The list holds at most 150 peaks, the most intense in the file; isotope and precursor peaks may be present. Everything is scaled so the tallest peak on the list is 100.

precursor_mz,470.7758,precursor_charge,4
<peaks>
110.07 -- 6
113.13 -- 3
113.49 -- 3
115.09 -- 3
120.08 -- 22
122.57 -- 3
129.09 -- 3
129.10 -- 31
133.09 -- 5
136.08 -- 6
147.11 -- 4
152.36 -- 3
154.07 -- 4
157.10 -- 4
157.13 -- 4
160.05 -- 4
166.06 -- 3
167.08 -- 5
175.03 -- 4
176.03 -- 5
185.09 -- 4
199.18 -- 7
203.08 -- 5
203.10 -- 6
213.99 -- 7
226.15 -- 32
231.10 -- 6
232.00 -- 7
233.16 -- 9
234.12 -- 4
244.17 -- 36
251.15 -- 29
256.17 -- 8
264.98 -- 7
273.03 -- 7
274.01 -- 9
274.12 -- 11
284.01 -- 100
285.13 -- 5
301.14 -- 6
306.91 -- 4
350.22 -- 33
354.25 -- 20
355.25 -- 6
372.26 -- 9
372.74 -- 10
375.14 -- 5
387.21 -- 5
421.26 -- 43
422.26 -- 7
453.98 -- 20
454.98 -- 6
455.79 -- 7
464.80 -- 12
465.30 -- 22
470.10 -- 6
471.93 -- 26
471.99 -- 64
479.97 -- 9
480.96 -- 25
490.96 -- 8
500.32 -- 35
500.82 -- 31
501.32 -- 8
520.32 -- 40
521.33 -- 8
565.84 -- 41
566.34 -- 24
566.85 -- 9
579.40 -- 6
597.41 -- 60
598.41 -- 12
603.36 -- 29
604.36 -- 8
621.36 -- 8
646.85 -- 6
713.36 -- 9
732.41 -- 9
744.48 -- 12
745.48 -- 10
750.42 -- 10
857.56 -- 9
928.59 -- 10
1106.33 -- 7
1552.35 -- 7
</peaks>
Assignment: IHVAVTEMAALFPKKPK
Certainty: high, 99%
Modifications: none
Formula: C88H146N22O21S
Calculated monoisotopic mass: 1879.0754 Da
Source protein: ARF GTPase-activating protein GIT2 (GIT2, Q14161)
Location: 676-692
Explained peaks:
110.07 → imm H
120.08 → imm F
129.10 → y1-H2O
147.11 → y1
203.08 → internal MA
203.10 → internal TE-CO
226.15 → y2-H2O
231.10 → internal TE
244.17 → y2
251.15 → b2
256.17 → internal AAL
274.12 → internal MAA
350.22 → b3
354.25 → y3-H2O
355.25 → y3-H2O iso1
372.26 → y3
372.74 → y6(2+)
421.26 → b4
422.26 → b4 iso1
464.80 → y8(2+)
500.32 → y9(2+)
500.82 → y9(2+) iso1
501.32 → internal FPKK
520.32 → b5
565.84 → y10(2+)
566.34 → y10(2+) iso1
597.41 → y5
598.41 → y5 iso1
603.36 → b6-H2O
604.36 → b6-H2O iso1
621.36 → b6
732.41 → b7-H2O
744.48 → y6
745.48 → y6 iso1
750.42 → b7
857.56 → y7
928.59 → y8

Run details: The sample comes from Homo sapiens. The proteins were cleaved with trypsin. Frag. method: HCD.